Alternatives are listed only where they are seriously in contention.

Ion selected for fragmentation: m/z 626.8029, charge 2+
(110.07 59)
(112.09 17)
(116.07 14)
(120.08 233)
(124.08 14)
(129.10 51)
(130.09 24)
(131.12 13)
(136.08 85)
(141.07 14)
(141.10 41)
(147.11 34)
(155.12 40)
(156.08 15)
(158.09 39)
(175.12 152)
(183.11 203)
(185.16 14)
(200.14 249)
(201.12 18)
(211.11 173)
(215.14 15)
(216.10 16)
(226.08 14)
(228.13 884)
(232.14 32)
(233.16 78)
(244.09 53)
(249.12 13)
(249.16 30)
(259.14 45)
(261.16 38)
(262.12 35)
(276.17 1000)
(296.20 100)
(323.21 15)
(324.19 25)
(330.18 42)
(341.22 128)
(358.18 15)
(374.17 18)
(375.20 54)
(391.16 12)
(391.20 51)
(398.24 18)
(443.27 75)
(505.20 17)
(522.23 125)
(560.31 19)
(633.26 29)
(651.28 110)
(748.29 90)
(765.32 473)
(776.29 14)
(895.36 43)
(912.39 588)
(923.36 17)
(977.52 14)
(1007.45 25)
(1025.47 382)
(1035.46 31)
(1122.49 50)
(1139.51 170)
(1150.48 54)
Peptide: INLFNEMDTR
Estimated probability: 99%
Modified residues: none
Chemical formula: C53H85N15O18S
Theoretical neutral mass: 1251.5918 Da
Mass error: -0.4 ppm
Intensity explained: 81%
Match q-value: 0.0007
Order not fixed by the main ion series: M7-D8
Ions assigned:
175.12 y1
276.17 y2
522.23 y4
651.28 y5
765.32 y6
912.39 y7
1025.47 y8
1139.51 y9
228.13 b2
341.22 b3
158.09 y1-NH3
259.14 y2-NH3
374.17 y3-NH3
505.20 y4-NH3
633.26 y5-H2O
748.29 y6-NH3
895.36 y7-NH3
1122.49 y9-NH3
211.11 b2-NH3
323.21 b3-H2O
324.19 b3-NH3
200.14 a2
216.10 int(NE-CO)
226.08 int(NE-H2O)
233.16 int(LF-CO)
244.09 int(NE)
261.16 int(LF)
262.12 int(FN)
375.20 int(NLF)
112.09 imm R-NH3
120.08 imm F

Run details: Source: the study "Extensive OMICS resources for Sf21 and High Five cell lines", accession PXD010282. Species listed for the study: Spodoptera frugiperda and Trichoplusia ni. Experimental condition: strain: Sf21; material: cells; extract: tryptic peptides, high pH reversed-phase prefractionated; method: MaxQuant Andromeda peak list, HCD FTMS. Digest: trypsin. Fragment peaks have been charge-reduced to 1+ wherever their charge could be determined.